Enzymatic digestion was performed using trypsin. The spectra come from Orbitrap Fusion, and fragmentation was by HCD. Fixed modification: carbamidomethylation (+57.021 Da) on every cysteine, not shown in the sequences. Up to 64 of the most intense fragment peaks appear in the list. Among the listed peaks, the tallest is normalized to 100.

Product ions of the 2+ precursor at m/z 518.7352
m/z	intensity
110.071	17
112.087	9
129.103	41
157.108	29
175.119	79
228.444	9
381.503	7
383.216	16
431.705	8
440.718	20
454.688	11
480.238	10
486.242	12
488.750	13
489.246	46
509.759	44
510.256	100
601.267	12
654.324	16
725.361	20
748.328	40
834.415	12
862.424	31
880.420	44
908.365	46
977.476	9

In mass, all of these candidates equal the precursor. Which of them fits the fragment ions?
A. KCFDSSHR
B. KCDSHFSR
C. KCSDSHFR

Candidate A: KCFDSSHR.

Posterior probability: 0.99
Interpreted peaks: {"immonium H": 110.071, "immonium R-NH3": 112.087, "y1-H2O": 157.108, "y1": 175.119, "y7 2+": 454.688, "y4": 486.242, "y5": 601.267, "y6": 748.328, "y7": 908.365}